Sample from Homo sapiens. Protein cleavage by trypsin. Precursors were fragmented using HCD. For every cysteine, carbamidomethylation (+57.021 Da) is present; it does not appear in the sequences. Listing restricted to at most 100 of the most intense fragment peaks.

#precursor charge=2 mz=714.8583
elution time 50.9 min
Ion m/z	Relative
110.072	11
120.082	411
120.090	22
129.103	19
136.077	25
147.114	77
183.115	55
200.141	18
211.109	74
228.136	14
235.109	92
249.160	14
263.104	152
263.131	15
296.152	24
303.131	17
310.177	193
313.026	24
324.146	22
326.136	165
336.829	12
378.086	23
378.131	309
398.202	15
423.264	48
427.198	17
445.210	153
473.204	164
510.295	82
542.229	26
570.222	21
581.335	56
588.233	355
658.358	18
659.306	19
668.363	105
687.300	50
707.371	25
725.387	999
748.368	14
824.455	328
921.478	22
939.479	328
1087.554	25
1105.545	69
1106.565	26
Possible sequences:
* QVDFDVGSASIYK: high
Modifications: none; Formula: C64H97N15O22; Calculated monoisotopic mass: 1427.6933 Da; Error: +6.1 ppm; Intensity explained: 87%; Order not fixed by the main ion series: Q1-V2, D3-F4
Identified fragments: immonium F = 120.082, y1-H2O = 129.103, immonium Y = 136.077, y1 = 147.114, a2 = 200.141, b2-NH3 = 211.109, b2 = 228.136, int. DF-CO = 235.109, int. DF = 263.104, int. GSAS = 303.131, y2 = 310.177, b3-NH3 = 326.136, int. DFD = 378.131, y3 = 423.264, b4-NH3 = 473.204, y4 = 510.295, y5 = 581.335, b5-NH3 = 588.233, y6 = 668.363, b6-NH3 = 687.300, y7-H2O = 707.371, y7 = 725.387, y8 = 824.455, y9-H2O = 921.478, y9 = 939.479